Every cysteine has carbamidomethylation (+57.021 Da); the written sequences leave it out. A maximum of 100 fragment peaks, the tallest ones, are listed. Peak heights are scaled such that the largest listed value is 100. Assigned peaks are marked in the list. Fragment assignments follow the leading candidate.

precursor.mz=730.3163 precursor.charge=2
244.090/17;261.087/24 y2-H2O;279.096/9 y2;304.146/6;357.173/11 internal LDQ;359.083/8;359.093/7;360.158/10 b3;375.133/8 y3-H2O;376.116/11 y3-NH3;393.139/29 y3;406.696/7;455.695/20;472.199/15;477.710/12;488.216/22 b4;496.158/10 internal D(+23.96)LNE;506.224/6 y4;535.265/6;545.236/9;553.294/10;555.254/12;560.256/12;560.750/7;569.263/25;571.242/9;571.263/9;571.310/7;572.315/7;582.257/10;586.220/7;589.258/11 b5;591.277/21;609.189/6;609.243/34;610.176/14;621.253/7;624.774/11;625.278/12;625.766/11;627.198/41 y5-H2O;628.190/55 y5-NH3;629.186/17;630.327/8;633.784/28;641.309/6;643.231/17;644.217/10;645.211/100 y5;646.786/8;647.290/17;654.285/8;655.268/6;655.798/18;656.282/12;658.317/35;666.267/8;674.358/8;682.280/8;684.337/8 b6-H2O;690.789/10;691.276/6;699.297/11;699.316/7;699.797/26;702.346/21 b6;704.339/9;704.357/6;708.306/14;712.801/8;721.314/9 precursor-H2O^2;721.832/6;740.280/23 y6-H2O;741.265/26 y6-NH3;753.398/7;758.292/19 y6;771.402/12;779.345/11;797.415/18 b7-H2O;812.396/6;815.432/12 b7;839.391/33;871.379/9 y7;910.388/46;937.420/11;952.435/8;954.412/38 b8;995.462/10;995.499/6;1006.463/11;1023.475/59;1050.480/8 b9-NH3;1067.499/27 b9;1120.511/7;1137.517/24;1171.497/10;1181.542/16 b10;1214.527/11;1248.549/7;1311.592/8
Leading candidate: MLDQTLLDLNEM, carrying an aluminium ion in place of three protons (+23.958 Da) at an undetermined site [0.90]
Taxon: Homo sapiens
Observed mass: 1458.618 Da

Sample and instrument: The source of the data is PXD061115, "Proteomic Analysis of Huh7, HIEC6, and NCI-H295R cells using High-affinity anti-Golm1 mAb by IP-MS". The sample was taken from Homo sapiens. The sample: strain: NCI-H295R; treatment: control IgG pull-down; extract: immunoprecipitation. The protease used was trypsin. Source instrument: Bruker Daltonics timsTOF series.